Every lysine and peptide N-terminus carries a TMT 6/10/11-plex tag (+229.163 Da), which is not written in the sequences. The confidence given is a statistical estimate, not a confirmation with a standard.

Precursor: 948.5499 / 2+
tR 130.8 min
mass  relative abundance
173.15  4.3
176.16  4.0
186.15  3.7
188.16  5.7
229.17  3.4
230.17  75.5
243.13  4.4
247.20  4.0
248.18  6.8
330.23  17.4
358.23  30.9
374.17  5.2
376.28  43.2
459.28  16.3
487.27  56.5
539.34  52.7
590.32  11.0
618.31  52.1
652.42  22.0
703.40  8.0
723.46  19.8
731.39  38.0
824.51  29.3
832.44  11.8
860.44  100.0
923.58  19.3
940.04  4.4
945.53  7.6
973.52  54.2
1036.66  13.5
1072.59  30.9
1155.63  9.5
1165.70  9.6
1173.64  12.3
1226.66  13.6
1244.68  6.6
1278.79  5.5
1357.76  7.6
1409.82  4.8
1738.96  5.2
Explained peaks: {"y1 +K": 376.28, "y2 +Y": 539.34, "y3 +I": 652.42, "y4 +A": 723.46, "y5 +T": 824.51, "y6 +V": 923.58, "y7 +I": 1036.66, "y8 +E": 1165.70, "y9 +L": 1278.79, "y10 +M": 1409.82, "b1 +Q": 358.23, "b2 +E": 487.27, "b3 +M": 618.31, "b4 +L": 731.39, "b5 +E": 860.44, "b6 +I": 973.52, "b7 +V": 1072.59, "b8 +T": 1173.64, "b9 +A": 1244.68, "b10 +I": 1357.76, "b8-18": 1155.63, "b9-18": 1226.66, "a1": 330.23, "a2": 459.28, "a3": 590.32, "a4": 703.40, "a5": 832.44, "a6": 945.53, "prec-17^2": 940.04, "internal-LE": 243.13, "internal-EML": 374.17, "cleaved tag": 230.17}
ID: QEMLEIVTAIYK, 99%
Monoisotopic mass: 1895.0844 Da; Share of listed intensity explained: 96%; Backbone bonds with an ion: 11 of 11; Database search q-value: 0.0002; Taxon: Drosophila melanogaster; Precursor neutral mass: 1895.085 Da; Stretches of unproven order: none

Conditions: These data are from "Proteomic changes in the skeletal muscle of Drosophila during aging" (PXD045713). The sample was prepared from Drosophila melanogaster. Conditions of this sample: run type: fraction series; strain: w1118; material: thorax (skeletal muscle), male; mixed conditions: age 1 week and 8 weeks; fraction: 8. Enzyme: trypsin. Instrument: Orbitrap Fusion (fragmentation by HCD).